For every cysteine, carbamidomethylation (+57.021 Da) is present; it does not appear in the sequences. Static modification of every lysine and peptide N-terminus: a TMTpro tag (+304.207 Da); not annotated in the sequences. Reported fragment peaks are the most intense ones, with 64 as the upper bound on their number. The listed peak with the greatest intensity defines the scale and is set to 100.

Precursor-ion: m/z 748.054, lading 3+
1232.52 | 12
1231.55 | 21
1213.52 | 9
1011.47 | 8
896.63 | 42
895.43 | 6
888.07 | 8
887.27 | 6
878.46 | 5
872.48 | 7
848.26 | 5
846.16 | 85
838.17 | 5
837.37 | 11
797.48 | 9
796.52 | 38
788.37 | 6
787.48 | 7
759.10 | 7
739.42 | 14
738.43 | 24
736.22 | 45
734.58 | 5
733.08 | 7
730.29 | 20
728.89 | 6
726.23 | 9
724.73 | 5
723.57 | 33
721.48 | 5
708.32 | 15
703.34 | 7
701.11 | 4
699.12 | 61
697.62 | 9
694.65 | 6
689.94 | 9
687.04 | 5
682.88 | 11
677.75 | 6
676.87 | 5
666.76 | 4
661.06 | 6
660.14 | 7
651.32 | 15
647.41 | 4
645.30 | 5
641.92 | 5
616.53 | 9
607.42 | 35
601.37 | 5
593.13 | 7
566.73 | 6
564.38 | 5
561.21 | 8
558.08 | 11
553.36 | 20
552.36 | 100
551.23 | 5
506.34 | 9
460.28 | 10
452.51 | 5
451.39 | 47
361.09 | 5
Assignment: SLSGS[+79.9663]TNTVSSEGVTK, probability 30%; or SLSGST[+79.9663]NTVSSEGVTK, probability 25%; or SLS[+79.9663]GSTNTVSSEGVTK, probability 20%; or SLSGSTNT[+79.9663]VSSEGVTK, probability 10%
Positional isomers that this scan does not fully resolve.
Taxon: Mus musculus; Precursor neutral mass: 2241.140 Da
What each peak is under the best match:
y1: 451.39
y1 iso1: 452.51
y7++: 506.34
y2: 552.36
y2 iso1: 553.36
a3: 564.38
b8++: 566.73
b9-H2O++: 607.42
b9++: 616.53
y3: 651.32
b11++: 703.34
y4: 708.32
b13++: 796.52
y5: 837.37
y5 iso1: 838.17
b14++: 846.16
b15++: 896.63
y7: 1011.47
b9-H2O: 1213.52
b9: 1231.55
b9 iso1: 1232.52

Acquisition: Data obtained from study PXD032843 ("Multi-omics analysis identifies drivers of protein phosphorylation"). The specimen is from Mus musculus. Enzyme: trypsin. Fragmentation = CID. Low-resolution MS/MS; allow 0.5 m/z on fragment masses.